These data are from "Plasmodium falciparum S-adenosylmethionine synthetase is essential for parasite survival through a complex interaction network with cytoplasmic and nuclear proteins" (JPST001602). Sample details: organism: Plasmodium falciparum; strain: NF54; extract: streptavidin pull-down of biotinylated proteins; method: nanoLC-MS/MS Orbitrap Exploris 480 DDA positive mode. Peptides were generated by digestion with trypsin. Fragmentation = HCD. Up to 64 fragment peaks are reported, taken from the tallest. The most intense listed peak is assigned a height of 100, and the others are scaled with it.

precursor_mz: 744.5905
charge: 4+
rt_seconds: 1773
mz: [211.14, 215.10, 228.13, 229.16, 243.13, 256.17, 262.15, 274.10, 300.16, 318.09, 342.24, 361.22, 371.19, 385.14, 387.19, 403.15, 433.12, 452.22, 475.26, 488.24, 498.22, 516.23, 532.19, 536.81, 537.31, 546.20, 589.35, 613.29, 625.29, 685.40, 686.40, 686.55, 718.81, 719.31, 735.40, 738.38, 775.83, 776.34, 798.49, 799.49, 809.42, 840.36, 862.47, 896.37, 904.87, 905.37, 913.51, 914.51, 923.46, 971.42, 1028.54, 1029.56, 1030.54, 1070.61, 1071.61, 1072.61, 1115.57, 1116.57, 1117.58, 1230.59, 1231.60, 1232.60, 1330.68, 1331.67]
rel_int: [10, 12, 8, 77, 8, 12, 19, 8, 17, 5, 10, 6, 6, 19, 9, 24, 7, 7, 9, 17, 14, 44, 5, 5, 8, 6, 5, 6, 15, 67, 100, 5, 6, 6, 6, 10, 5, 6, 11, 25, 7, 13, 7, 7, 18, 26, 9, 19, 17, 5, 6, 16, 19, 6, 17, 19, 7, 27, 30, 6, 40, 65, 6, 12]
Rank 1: NIHEGGDVHTDFNNEEMINAISNYNK [90%]
Modified residues: none
Intensity explained: 14%
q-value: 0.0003
Neutral mass: 2974.333 Da
Assignments:
m/z 228.13: b2
m/z 625.29: y5
m/z 718.81: b13++
m/z 719.31: b13++ isotope
m/z 738.38: y6
m/z 775.83: b14++
m/z 776.34: b14++ isotope
m/z 809.42: y7
m/z 840.36: b15++
m/z 896.37: b16-NH3++
m/z 904.87: b16++
m/z 905.37: b16++ isotope
m/z 923.46: y8